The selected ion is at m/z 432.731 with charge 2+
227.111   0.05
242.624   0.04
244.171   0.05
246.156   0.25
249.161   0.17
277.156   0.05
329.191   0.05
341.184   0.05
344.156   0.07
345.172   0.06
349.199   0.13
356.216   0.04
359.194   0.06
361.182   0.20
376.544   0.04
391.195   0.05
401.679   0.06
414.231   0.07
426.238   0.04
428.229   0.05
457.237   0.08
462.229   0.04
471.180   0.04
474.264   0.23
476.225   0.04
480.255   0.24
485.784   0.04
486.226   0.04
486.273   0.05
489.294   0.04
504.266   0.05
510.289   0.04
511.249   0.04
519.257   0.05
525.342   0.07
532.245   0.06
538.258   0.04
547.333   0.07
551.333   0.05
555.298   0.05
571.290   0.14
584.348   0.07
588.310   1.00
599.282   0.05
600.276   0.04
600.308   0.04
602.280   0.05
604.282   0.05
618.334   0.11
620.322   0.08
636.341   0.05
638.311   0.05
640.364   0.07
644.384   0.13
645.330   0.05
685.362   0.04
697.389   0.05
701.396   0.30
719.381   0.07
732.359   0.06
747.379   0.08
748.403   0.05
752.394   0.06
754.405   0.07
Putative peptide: YLNLDAR
Estimated confidence: near certain, 99%
Mods: none
Monoisotopic mass: 863.4501 Da
Share of listed intensity explained: 46%
Cleavages seen: 5 of 6
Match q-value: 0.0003
Observed mass: 863.447 Da
Residues the ladder does not order: A6-R7
Assigned peaks:
y2	246.156
y3	361.182
y4	474.264
y5	588.310
y6	701.396
b2	277.156
b3	391.195
y3-17	344.156
y4-17	457.237
y5-17	571.290
b4-18	486.273
b5-17	602.280
a2	249.161

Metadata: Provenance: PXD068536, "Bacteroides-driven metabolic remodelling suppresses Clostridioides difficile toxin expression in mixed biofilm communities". Taxon: Phocaeicola dorei CL02T00C15. The study asks how Bacteroides species change Clostridioides difficile toxin expression in mixed biofilms. Proteomics compares Phocaeicola (Bacteroides) dorei biofilms grown alone with biofilms co-cultured with C. difficile, three biological replicates each. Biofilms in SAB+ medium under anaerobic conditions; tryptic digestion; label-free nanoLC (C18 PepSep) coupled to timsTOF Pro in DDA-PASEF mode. The digestion used trypsin. The instrument used was timsTOF Pro.